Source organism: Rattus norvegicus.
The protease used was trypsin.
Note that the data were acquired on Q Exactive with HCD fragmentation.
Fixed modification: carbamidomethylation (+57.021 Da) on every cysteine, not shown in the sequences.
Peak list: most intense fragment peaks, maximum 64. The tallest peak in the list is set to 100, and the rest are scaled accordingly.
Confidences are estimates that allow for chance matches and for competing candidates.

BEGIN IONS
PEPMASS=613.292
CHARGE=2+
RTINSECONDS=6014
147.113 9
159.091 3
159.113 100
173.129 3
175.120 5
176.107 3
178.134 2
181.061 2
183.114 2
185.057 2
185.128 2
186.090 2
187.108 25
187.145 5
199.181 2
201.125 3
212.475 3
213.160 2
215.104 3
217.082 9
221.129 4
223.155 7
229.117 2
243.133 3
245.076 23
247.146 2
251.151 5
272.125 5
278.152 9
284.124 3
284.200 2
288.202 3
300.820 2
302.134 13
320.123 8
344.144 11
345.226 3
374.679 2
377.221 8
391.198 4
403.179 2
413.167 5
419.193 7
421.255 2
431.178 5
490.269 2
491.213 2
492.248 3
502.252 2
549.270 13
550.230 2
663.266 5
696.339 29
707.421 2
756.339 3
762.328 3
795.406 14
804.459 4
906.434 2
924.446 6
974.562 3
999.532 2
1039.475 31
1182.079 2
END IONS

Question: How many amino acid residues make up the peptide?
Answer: It contains 11 residues.

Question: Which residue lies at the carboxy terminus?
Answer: That is lysine (K).

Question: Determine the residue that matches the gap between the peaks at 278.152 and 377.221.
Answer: Subtraction gives 99.069, which matches the residue mass of valine (V) (99.068).

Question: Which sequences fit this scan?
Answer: SVDEVFGDVMK (secure)

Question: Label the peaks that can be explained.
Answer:
147.113,y1
159.113,a2
187.108,b2
201.125,int EV-CO
215.104,int VD
217.082,int DE-CO
229.117,int EV
245.076,int DE
247.146,int VF
272.125,int GDV
278.152,y2
284.124,b3-H2O
302.134,b3
320.123,int FGD
344.144,int VDE
377.221,y3
403.179,a4
413.167,b4-H2O
419.193,int VFGD
431.178,b4
491.213,int DEVF
492.248,y4
549.270,y5
696.339,y6
795.406,y7
906.434,y8-H2O
924.446,y8
1039.475,y9